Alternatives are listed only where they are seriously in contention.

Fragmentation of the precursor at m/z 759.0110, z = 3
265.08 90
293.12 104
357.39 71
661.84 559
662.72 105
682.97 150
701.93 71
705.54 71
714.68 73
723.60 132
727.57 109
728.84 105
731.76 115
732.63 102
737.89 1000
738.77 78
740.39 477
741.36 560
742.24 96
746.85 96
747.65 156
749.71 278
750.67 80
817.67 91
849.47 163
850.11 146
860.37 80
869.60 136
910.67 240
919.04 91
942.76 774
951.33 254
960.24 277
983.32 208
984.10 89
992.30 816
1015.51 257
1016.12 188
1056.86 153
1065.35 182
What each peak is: 682.97 y_11^2+, 747.65 y_12^2+, 942.76 y_16^2+, 992.30 y_17^2+, 661.84 y_17^3+, 1056.86 y_18^2+, 293.12 b_2, 727.57 b_12^2+, 1015.51 b_17^2+, 1065.35 b_18^2+, 357.39 y_3-H2O, 265.08 a_2, 951.33 y_8 or b_16^2+
Assignment: YEVGEGM[Oxidation]EKREENFADEVK (99%)
Mods: oxidation on M7 | Molecular formula: C96H147N25O37S | Calculated monoisotopic mass: 2274.0110 Da | Precursor error: +0.1 ppm | Explained intensity: 42% | Backbone bonds with an ion: 8 of 18 | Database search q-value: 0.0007 | Observed mass: 2274.011 Da | Residues whose order the peaks leave open: G4-M7, K9-E12, N13-E17

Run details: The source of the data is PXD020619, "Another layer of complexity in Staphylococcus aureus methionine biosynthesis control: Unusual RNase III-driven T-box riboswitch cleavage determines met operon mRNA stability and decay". The sample was taken from Staphylococcus aureus subsp. aureus str. Newman. The digestion used trypsin. Fragmentation technique: CID. The fragment scans are low resolution (about ±0.5 m/z).